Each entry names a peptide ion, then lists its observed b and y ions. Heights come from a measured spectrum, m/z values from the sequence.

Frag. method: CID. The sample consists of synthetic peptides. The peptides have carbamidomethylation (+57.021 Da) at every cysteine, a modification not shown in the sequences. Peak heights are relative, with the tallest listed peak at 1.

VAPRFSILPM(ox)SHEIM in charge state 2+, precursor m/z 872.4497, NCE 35
263.142[0.04] <y2>
424.267[0.02] <b4>
529.244[0.03] <y4>
571.335[0.01] <b5>
608.331[0.02] <b11++>
616.276[0.04] <y5>
658.367[0.03] <b6>
660.820[0.02] <y11++>
676.861[0.11] <b12++>
738.871[0.02] <y12++>
741.382[1.00] <b13++>
763.311[0.02] <y6>
771.451[0.24] <b7>
787.397[0.52] <y13++>
797.924[0.64] <b14++>
822.915[0.04] <y14++>
860.364[0.34] <y7>
884.535[0.81] <b8>
973.448[0.14] <y8>
981.588[0.04] <b9>
1086.532[0.02] <y9>
1128.623[0.07] <b10>
1173.564[0.01] <y10>
1215.655[0.04] <b11>
1320.633[0.02] <y11>
1352.714[0.03] <b12>
1481.757[0.15] <b13>

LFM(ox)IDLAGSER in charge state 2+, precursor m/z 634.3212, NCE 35
260.130[0.03] <y5++>
261.160[0.13] <b2>
304.162[0.08] <y2>
374.185[0.03] <y7++>
391.194[0.17] <y3>
408.195[0.51] <b3>
430.727[0.03] <y8++>
448.215[1.00] <y4>
504.245[0.86] <y9++>
519.252[0.69] <y5>
521.279[0.26] <b4>
577.779[0.34] <y10++>
747.363[0.97] <y7>
749.390[0.38] <b6>
820.427[0.64] <b7>
860.447[0.96] <y8>
877.449[0.13] <b8>
964.481[0.08] <b9>
1007.483[0.74] <y9>
1093.523[0.10] <b10>

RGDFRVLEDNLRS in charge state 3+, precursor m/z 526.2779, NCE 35
214.130[0.01] <b2>
316.667[0.04] <b5++>
329.157[0.54] <b3>
367.177[0.02] <y6++>
375.235[0.01] <y3>
422.743[0.02] <b7++>
423.719[0.02] <y7++>
473.254[0.12] <y8++>
476.225[0.03] <b4>
487.264[0.07] <b8++>
489.278[0.18] <y4>
544.778[0.15] <b9++>
601.799[0.06] <b10++>
604.305[0.05] <y5>
624.838[1.00] <y10++>
658.341[0.03] <b11++>
682.352[0.01] <y11++>
710.863[0.04] <y12++>
733.348[0.05] <y6>
736.392[0.06] <b12++>
846.432[0.03] <y7>
945.500[0.04] <y8>

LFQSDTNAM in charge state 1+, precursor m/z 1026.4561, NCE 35
389.218[0.03] <b3>
436.186[0.01] <y4>
476.250[0.04] <b4>
551.213[0.01] <y5>
591.277[0.12] <b5>
638.245[0.08] <y6>
692.325[0.14] <b6>
766.304[0.17] <y7>
806.368[0.23] <b7>
877.405[1.00] <b8>

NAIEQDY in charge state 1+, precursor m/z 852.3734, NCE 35
297.108[0.18] <y2>
299.171[0.21] <b3>
425.167[0.25] <y3>
428.214[0.23] <b4>
554.209[0.50] <y4>
556.273[0.41] <b5>
667.293[0.36] <y5>
671.299[1.00] <b6>
738.330[0.07] <y6>

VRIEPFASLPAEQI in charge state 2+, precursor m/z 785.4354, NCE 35
260.160[0.02] <y2>
369.261[0.02] <b3>
389.203[0.01] <y3>
498.303[0.13] <b4>
555.819[0.02] <b10++>
557.293[0.67] <y5>
595.356[0.01] <b5>
655.859[0.08] <b12++>
670.377[0.08] <y6>
719.888[0.33] <b13++>
735.901[0.02] <y13++>
742.425[0.06] <b6>
757.409[0.11] <y7>
813.462[0.11] <b7>
828.446[0.03] <y8>
900.494[0.09] <b8>
1013.578[1.00] <b9>
1072.567[0.10] <y10>
1181.668[0.04] <b11>
1310.710[0.12] <b12>

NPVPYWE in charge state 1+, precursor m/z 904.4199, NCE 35
311.171[0.03] <b3>
334.140[0.09] <y2>
497.203[0.02] <y3>
571.287[0.04] <b5>
594.256[1.00] <y4>
693.324[0.14] <y5>
757.367[0.13] <b6>
790.377[0.07] <y6>

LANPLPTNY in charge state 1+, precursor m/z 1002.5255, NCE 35
296.124[0.04] <y2>
396.224[0.02] <b4>
397.172[0.01] <y3>
494.225[1.00] <y4>
509.308[0.14] <b5>
606.361[0.01] <b6>
607.309[0.04] <y5>
704.361[0.78] <y6>
707.409[0.04] <b7>
818.404[0.34] <y7>
821.452[0.17] <b8>

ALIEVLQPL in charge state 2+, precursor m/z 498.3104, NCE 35
185.128[0.03] <b2>
229.155[0.80] <y2>
298.213[0.07] <b3>
357.213[0.33] <y3>
427.255[0.26] <b4>
470.297[0.56] <y4>
526.324[0.30] <b5>
569.366[0.20] <y5>
639.408[0.68] <b6>
698.408[0.09] <y6>
767.466[1.00] <b7>
811.492[0.08] <y7>
864.519[0.15] <b8>

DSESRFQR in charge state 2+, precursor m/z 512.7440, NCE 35
175.119[0.04] <y1>
303.178[0.02] <y2>
347.193[0.37] <y5++>
411.714[0.02] <y6++>
450.246[0.05] <y3>
455.230[1.00] <y7++>
575.242[0.02] <b5>
722.310[0.01] <b6>
850.369[0.05] <b7>

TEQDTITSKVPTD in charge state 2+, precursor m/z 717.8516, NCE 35
235.092[0.02] <y2>
332.145[0.43] <y3>
359.156[0.02] <b3>
431.214[0.06] <y4>
474.183[0.07] <b4>
552.283[0.02] <b10++>
559.309[0.08] <y5>
575.231[0.03] <b5>
600.809[0.05] <b11++>
602.806[0.06] <y11++>
646.341[0.12] <y6>
651.333[0.12] <b12++>
688.315[0.11] <b6>
747.388[0.21] <y7>
789.362[0.05] <b7>
860.472[0.07] <y8>
876.395[0.04] <b8>
961.520[0.03] <y9>
1004.490[0.10] <b9>
1076.547[0.03] <y10>
1103.558[1.00] <b10>
1204.606[0.01] <y11>

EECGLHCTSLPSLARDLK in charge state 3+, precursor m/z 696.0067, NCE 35
260.197[0.37] <y2>
375.224[0.02] <y3>
419.123[0.04] <b3>
450.269[0.27] <y8++>
476.145[0.02] <b4>
494.187[0.04] <b8++>
506.811[0.06] <y9++>
531.325[0.04] <y4>
537.703[0.08] <b9++>
550.327[0.06] <y10++>
589.229[0.08] <b5>
594.245[0.06] <b10++>
600.851[0.08] <y11++>
602.362[0.13] <y5>
642.771[0.10] <b11++>
680.866[0.42] <y12++>
686.287[0.88] <b12++>
715.446[0.06] <y6>
726.288[0.08] <b6>
742.829[0.02] <b13++>
749.396[0.48] <y13++>
778.348[0.06] <b14++>
802.478[0.12] <y7>
805.938[0.08] <y14++>
834.448[0.25] <y15++>
856.398[0.08] <b15++>
886.318[0.02] <b7>
899.531[0.50] <y8>
913.912[0.88] <b16++>
914.464[1.00] <y16++>
970.454[0.15] <b17++>
978.985[0.02] <y17++>
1074.398[0.04] <b9>
1187.482[0.10] <b10>

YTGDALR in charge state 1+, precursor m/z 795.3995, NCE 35
265.118[0.02] <b2>
288.203[0.02] <y2>
359.240[1.00] <y3>
437.167[0.05] <b4>
474.267[0.04] <y4>
508.204[0.06] <b5>
531.289[0.06] <y5>
621.288[0.06] <b6>
632.336[0.04] <y6>

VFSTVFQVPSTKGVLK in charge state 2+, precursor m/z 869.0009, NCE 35
260.197[0.01] <y2>
416.287[0.04] <y4>
435.224[0.02] <b4>
534.292[0.05] <b5>
544.382[0.02] <y5>
602.358[0.04] <y11++>
645.429[0.06] <y6>
651.893[0.04] <y12++>
661.361[0.03] <b12++>
681.361[0.02] <b6>
702.417[0.09] <y13++>
732.461[0.03] <y7>
739.406[0.02] <b14++>
745.932[0.22] <y14++>
809.419[0.06] <b7>
819.467[0.05] <y15++>
829.514[1.00] <y8>
908.488[0.09] <b8>
928.583[0.29] <y9>
1056.641[0.16] <y10>
1203.710[0.57] <y11>
1302.778[0.05] <y12>
1477.805[0.08] <b14>
1490.858[0.03] <y14>
1590.889[0.03] <b15>